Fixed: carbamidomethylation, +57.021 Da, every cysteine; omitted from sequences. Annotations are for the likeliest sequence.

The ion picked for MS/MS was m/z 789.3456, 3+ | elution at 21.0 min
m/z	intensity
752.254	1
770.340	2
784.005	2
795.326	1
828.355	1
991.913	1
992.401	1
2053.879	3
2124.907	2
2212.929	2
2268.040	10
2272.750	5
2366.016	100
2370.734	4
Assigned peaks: 770.340 is y14++ | 991.913 is y18++ | 2053.879 is y19 +A | 2124.907 is y20 +A | 2366.016 is parent
Best hit: GPSAAGEQEPDKESGAS[Phospho]VDEVAR
P(correct): 0.40
Also possible: GPSAAGEQEPDKES[Phospho]GASVDEVAR (prob. 0.20); another sequence or form (prob. 0.40)
Positional isomers that this scan does not fully resolve.

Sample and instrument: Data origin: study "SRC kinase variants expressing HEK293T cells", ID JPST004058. The sample comes from Homo sapiens. Recorded for this sample: strain: HEK293T; material: cell lysate; extract: TiO2 phosphopeptide enrichment. Protein digestion was performed with trypsin.